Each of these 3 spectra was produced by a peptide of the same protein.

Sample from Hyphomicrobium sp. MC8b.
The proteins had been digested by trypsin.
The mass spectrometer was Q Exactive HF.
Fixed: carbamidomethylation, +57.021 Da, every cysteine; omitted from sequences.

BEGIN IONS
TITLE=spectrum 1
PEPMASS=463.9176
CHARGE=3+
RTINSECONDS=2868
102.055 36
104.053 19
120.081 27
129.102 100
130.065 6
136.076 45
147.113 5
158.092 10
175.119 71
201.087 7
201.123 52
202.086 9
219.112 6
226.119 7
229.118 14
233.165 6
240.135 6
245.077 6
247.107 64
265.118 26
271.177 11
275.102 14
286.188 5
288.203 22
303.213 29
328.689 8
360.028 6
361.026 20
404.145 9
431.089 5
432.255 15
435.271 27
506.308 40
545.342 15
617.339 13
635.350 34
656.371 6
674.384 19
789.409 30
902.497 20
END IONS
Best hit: MKDIIDELEKR
Confidence in the match: very high
Could also be: none in contention
Fragment ions: 102.06: immonium E | 104.05: immonium M | 158.09: y1-17 | 175.12: y1 | 286.19: y2-17 | 303.21: y2 | 328.69: y5-18^2 | 432.26: y3 | 545.34: y4 | 656.37: y5-18 | 674.38: y5 | 789.41: y6 | 902.50: y7

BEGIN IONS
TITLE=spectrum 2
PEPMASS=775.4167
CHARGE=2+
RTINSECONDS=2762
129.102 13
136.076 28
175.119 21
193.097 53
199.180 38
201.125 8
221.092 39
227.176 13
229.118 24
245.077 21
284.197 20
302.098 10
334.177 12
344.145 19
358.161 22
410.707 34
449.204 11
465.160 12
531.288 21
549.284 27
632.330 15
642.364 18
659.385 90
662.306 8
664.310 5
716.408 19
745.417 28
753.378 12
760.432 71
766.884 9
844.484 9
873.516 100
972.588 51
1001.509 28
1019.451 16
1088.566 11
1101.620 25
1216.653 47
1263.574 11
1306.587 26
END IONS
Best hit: GYIDEVITPSATRK
Confidence in the match: very high
Could also be: none in contention
Fragment ions: 129.10: y1-18 | 136.08: immonium Y | 193.10: a2 | 201.13: internal-ID-28 | 221.09: b2 | 229.12: internal-ID | 245.08: internal-DE | 334.18: b3 | 344.15: internal-DEV | 358.16: internal-IDE | 449.20: b4 | 642.36: y6-17 | 659.39: y6 | 760.43: y7 | 873.52: y8 | 972.59: y9 | 1101.62: y10 | 1216.65: y11

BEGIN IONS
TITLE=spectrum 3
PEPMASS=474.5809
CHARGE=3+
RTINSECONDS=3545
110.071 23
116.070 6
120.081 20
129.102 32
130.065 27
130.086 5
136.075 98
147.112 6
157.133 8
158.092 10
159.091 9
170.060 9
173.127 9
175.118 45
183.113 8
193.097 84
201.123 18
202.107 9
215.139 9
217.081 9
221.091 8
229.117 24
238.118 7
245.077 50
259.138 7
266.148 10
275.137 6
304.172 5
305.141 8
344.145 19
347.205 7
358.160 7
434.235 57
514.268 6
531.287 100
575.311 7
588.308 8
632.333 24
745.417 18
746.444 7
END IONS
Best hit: GYIDEVITPSATR
Confidence in the match: very high
Could also be: none in contention
Fragment ions: 136.08: immonium Y | 158.09: y1-17 | 175.12: y1 | 193.10: a2 | 201.12: internal-ID-28 | 215.14: internal-IT | 217.08: internal-DE-28 | 221.09: b2 | 229.12: internal-ID | 245.08: internal-DE | 259.14: y2-17 | 266.15: y5^2 | 344.15: internal-DEV | 347.21: y3 | 358.16: internal-IDE | 434.24: y4 | 514.27: y5-17 | 531.29: y5 | 632.33: y6 | 745.42: y7

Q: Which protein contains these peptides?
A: Propionyl-CoA carboxylase beta chain (SAMN04488557_1583, A0A1I7NCN1, Hyphomicrobium facile).

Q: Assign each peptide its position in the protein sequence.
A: MKDIIDELEKR (1-11), GYIDEVITPSATR (471-483), GYIDEVITPSATRK (471-484).

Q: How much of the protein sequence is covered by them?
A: They account for 25 of the protein's 510 residues (5%).